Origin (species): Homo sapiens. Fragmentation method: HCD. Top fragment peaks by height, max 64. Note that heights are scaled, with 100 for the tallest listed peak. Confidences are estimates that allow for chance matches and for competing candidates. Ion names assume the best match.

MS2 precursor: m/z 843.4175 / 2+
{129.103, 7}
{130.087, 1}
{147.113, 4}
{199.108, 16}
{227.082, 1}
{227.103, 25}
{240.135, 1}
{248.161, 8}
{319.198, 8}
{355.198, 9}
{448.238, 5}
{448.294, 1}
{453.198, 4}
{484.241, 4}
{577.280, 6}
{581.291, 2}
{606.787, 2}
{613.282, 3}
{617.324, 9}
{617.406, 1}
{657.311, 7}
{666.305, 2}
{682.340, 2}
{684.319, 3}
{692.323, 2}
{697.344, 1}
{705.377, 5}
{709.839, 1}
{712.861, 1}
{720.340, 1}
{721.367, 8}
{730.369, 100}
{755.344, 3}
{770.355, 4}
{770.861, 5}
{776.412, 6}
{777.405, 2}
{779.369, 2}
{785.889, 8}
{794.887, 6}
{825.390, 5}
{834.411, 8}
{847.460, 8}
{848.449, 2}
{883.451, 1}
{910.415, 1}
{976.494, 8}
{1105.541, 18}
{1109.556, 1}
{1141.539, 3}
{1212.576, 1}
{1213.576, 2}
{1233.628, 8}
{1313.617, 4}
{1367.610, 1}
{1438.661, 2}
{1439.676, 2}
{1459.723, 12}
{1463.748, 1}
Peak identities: 147.113 y1, 248.161 y2, 319.198 y3, 448.238 y4, 577.280 y5, 705.377 y6, 776.412 y7, 847.460 y8, 976.494 y9, 1105.541 y10, 1233.628 y11, 617.324 y11++, 1459.723 y13, 730.369 y13++, 794.887 y14++, 227.103 b2, 453.198 b4, 581.291 b5, 910.415 b8, 1109.556 b10, 1367.610 b12, 684.319 b12++, 1438.661 b13, 770.355 b14++, 129.103 y1-H2O, 130.087 y1-NH3, 721.367 y13-H2O++, 785.889 y14-H2O++, 692.323 b6-H2O, 199.108 a2, 834.411 precursor-H2O++, 355.198 PEK internal, 484.241 EPEK internal, 613.282 PEKEE internal, 770.861 b14++ 13C, 1439.676 b13 13C
Possible sequences: {"PEPEKEEAAKEEATK": "99%"}
Modified residues: none; Elemental formula: C71H116N18O29; Share of listed intensity explained: 87%; Bonds covered: 13 of 14; Precursor neutral mass: 1684.820 Da; Stretches of unproven order: P3-E4